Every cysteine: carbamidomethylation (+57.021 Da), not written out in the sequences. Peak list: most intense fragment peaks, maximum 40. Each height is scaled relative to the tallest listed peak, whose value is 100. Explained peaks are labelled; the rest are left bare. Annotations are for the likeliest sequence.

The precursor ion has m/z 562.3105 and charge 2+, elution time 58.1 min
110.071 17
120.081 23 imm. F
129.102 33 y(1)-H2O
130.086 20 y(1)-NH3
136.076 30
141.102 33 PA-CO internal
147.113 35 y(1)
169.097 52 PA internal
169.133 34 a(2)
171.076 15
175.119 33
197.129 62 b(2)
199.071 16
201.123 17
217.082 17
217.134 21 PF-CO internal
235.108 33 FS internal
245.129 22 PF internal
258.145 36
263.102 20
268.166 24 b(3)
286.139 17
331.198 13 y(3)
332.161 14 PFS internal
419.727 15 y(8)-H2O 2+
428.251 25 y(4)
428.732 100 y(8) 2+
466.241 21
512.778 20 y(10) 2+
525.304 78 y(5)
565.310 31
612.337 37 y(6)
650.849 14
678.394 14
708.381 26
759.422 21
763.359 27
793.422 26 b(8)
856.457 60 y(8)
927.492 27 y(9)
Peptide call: VPAPFSPPPSK
ID confidence: 0.99
Formula: C54H82N12O14; Explained intensity: 68%; Cleavages seen: 8 of 10; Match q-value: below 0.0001

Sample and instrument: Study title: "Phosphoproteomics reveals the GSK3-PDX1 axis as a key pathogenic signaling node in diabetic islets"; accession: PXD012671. The study covers Homo sapiens and Mus musculus. The sample: material: pancreatic islets. The digest was prepared with trypsin. The spectra come from Q Exactive, and fragmentation was by HCD.